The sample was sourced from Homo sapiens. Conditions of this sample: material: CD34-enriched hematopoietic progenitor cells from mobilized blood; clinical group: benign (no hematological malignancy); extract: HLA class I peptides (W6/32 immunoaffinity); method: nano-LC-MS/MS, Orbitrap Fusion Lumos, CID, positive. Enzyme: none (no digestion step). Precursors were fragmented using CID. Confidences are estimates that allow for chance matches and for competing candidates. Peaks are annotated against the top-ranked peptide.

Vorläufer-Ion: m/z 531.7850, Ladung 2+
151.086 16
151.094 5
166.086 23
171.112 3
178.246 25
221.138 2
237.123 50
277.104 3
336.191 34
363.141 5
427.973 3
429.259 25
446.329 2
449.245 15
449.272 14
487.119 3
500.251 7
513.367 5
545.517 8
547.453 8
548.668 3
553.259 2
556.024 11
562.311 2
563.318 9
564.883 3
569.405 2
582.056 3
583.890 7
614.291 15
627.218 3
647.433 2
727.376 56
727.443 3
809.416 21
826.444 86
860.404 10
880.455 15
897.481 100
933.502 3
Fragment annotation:
897.481,b8
826.444,b7
727.376,b6
237.123,y2
336.191,y3
166.086,y1
809.416,b7-17
614.291,b5
880.455,b8-17
449.272,y4
563.318,y5
500.251,b4
171.112,int VA
Best hit: ALWENIVAF
Estimated confidence: high
Elemental formula: C52H75N11O13
Monoisotopic mass: 1061.5546 Da
Error: +0.8 ppm
Intensity explained: 71%
Cleavages seen: 5 of 8
Protein: Calpain-15 (CAPN15, O75808)
Residues: 472-480
Observed mass: 1061.555 Da